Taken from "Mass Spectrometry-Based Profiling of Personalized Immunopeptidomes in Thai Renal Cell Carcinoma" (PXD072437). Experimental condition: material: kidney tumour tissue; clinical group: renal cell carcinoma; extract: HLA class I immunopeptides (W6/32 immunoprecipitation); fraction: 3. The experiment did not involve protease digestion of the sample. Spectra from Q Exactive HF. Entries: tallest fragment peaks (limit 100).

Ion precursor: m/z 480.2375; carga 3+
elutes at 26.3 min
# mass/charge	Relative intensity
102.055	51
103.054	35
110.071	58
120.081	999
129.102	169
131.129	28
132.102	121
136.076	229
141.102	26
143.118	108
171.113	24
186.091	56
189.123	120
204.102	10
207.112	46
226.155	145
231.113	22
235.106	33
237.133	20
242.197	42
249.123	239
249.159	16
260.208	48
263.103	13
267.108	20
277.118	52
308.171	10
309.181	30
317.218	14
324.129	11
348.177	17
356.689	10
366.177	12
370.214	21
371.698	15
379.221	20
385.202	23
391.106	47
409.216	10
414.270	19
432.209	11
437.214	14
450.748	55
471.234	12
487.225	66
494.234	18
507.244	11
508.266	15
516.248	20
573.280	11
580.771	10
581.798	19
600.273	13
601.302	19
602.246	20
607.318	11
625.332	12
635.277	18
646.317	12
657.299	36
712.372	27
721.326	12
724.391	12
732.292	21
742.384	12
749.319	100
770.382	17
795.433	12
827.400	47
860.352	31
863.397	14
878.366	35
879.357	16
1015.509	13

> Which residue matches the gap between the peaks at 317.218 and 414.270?
Delta = 97.052; match: proline (P) (residue mass 97.053).

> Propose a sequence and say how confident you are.
FEFDTRDNPKGL
Assignment confidence: firm, 99%

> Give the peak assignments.
102.055: Imm-E
120.081: Imm-F
132.102: y1
171.113: y2-18
189.123: y2
226.155: int PK
235.106: int FD-28
249.123: a2
263.103: int FD
277.118: b2
317.218: y3
414.270: y4
450.748: y8^2
487.225: int TRDN
508.266: y9^2
573.280: y10-17^2
581.798: y10^2
625.332: y6-18
646.317: y11^2
1015.509: y9

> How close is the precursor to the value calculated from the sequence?
Error in ppm: +1.3 (calculated m/z 480.2369).

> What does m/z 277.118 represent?
At m/z 277.118 the ion is b2, which denotes the first 2 residues (FE), charge 1+.

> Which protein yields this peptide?
WD repeat domain phosphoinositide-interacting protein 4 (WDR45, Q9Y484), residues 136 to 147.